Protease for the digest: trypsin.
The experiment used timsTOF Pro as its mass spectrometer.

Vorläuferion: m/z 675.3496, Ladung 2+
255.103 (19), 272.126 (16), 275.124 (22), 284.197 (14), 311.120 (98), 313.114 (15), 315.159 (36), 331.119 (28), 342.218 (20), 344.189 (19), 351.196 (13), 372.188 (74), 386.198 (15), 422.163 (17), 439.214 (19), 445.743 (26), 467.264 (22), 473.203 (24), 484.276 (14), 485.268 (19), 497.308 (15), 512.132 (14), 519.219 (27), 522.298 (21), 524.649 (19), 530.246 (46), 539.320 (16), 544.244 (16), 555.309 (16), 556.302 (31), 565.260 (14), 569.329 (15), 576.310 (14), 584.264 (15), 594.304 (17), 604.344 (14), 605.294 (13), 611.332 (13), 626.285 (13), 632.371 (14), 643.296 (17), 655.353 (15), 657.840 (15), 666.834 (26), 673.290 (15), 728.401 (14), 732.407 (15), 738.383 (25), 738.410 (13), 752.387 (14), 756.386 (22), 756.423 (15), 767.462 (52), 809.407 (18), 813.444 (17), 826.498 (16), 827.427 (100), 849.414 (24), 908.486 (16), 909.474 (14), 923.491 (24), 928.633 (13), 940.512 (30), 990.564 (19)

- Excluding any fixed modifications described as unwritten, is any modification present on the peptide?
  No reportable modification.

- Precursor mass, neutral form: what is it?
  1348.685 Da, i.e. (m/z − 1.00728) × 2.

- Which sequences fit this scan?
  GSQVIDGVAIVYE
Estimated confidence: confident

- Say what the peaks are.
  internal-VAI: 284.20
y2: 311.12
a4: 344.19
b4: 372.19
b5-H2O: 467.26
b5: 485.27
y5-H2O: 576.31
y5: 594.30
prec-NH3²⁺: 666.83
y7-H2O: 732.41
b8-H2O: 738.38
b8: 756.39
b9-H2O: 809.41
b9: 827.43
b10-NH3: 923.49
b10: 940.51